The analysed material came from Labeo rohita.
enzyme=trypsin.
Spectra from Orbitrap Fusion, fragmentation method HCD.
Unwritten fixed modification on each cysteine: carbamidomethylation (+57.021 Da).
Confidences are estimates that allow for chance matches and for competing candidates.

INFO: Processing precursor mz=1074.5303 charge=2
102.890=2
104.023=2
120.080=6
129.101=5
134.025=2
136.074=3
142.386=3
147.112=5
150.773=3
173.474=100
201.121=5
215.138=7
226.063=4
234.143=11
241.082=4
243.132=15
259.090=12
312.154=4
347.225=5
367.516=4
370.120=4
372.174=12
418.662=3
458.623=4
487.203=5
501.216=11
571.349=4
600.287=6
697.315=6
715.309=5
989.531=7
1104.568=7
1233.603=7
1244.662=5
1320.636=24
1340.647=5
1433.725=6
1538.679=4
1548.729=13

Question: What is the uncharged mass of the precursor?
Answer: The m/z less the proton mass (1.00728), all multiplied by 2, is 2147.046 Da.

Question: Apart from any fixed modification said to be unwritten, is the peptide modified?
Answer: None to report.

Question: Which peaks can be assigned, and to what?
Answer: y1 +K = 147.112, y2 +S = 234.143, y3 +L = 347.225, y10 = 1104.568, y11 +E = 1233.603, y12 +S = 1320.636, y13 +L = 1433.725, b2 +IE = 243.132, b3 +E = 372.174, b4 +E = 501.216, b5 +V = 600.287, b6 +D = 715.309, y1-H2O = 129.101, a2 = 215.138, int(EEEV) = 487.203

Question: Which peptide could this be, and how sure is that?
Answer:
1. IEEEVDLSEDSALEELLSK, probability 0.99

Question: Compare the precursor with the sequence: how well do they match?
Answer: The m/z calculates to 1074.5257, so the error is +4.3 ppm.

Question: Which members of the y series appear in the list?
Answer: y1, y2, y3, y10, y11, y12 and y13.

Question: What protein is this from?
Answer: Synemin (H4Q32_013842, A0ABQ8LSD2), residues 275 to 293 (shared; other genes: 1).

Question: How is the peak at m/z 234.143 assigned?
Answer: mz=234.143; ion=y2; description=the last 2 residues (SK), charge 1+